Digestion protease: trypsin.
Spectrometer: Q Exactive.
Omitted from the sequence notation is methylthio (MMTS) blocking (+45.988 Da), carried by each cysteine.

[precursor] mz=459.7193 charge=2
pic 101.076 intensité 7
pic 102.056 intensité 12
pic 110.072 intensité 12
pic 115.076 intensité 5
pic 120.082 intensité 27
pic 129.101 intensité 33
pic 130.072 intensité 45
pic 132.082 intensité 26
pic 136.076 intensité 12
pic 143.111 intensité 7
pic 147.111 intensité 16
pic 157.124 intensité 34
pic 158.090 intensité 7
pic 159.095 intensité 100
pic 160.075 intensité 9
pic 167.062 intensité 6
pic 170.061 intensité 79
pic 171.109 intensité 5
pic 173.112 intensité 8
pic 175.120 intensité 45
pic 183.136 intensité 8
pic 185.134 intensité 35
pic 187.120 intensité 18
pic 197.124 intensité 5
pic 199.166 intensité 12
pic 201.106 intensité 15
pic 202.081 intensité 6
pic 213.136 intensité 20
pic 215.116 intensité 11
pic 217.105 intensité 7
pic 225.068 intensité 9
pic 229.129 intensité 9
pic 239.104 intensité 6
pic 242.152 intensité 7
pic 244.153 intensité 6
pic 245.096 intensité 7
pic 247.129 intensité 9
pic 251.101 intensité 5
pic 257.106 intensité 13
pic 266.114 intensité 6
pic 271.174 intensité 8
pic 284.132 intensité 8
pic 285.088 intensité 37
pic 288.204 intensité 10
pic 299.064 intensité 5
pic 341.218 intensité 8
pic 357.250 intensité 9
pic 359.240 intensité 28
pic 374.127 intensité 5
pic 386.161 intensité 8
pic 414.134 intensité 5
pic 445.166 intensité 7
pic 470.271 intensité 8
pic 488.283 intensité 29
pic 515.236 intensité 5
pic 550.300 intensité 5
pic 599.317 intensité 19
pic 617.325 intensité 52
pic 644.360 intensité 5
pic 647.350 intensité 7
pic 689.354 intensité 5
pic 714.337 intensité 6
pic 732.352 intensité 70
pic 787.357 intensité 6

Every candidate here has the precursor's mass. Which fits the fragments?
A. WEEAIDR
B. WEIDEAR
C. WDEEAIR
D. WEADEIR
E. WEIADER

Answer: C (WDEEAIR). In terms of matched b and y ions, the counts are 3 for A, 2 for B, 6 for C, 3 for D and 2 for E.

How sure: almost certain, 99%
Peak labels:
102.056 → imm E
158.090 → y1-NH3
175.120 → y1
271.174 → y2-NH3
288.204 → y2
359.240 → y3
470.271 → y4-H2O
488.283 → y4
599.317 → y5-H2O
617.325 → y5
714.337 → y6-H2O
732.352 → y6